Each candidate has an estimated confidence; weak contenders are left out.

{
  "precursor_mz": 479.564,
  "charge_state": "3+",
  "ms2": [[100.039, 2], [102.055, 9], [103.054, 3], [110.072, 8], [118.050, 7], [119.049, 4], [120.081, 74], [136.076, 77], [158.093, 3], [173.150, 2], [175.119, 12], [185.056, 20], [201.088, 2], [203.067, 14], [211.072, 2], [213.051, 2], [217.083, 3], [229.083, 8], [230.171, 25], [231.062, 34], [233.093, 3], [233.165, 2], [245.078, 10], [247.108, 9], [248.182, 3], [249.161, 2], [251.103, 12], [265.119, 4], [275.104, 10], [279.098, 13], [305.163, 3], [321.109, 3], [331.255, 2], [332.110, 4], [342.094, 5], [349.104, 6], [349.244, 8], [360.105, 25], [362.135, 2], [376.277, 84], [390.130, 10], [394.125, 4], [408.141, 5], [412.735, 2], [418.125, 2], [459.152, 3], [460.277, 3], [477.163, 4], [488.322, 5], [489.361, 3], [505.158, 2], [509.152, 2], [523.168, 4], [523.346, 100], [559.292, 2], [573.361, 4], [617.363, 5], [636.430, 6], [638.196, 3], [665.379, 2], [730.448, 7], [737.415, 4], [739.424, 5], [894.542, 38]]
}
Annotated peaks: 376.277 (y1 +K[TMT6plex]); 523.346 (y2 +F); 636.430 (y3 +L); 231.062 (b2 +DD); 360.105 (b3 +E); 523.168 (b4 +Y); 638.196 (b5 +D); 213.051 (b2-H2O); 342.094 (b3-H2O); 505.158 (b4-H2O); 203.067 (a2); 332.110 (a3); 217.083 (int(DE-CO)); 245.078 (int(DE)); 251.103 (int(YD-CO)); 279.098 (int(YD)); 390.130 (int(DEY-H2O)); 408.141 (int(DEY)); 102.055 (immonium E); 120.081 (immonium F); 136.076 (immonium Y); 230.171 (tag ion)
Candidates, best first:
1) DDEYDYLFK[TMT6plex] [99%]
Formula: C64[13C]4H94N11[15N]O22; Monoisotopic mass: 1435.6710 Da; Cleavages seen: 7 of 8; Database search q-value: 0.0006

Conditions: The analysed material came from Homo sapiens. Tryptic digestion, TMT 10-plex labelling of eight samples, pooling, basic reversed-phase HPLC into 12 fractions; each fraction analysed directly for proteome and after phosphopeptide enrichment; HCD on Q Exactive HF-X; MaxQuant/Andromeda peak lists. The sample: strain: iPSC line with NKX2-1 GFP and SFTPC tdTomato reporters; material: iPSC-derived alveolar epithelial type 2 cells; genotype: doxycycline-inducible KRAS G12D in AAVS1; extract: whole proteome; tmt mix: doxycycline vs vehicle. The proteins had been digested by trypsin. Instrument = Q Exactive HF-X. Processing: isotope clusters collapsed and converted to charge 1; other peaks left as measured.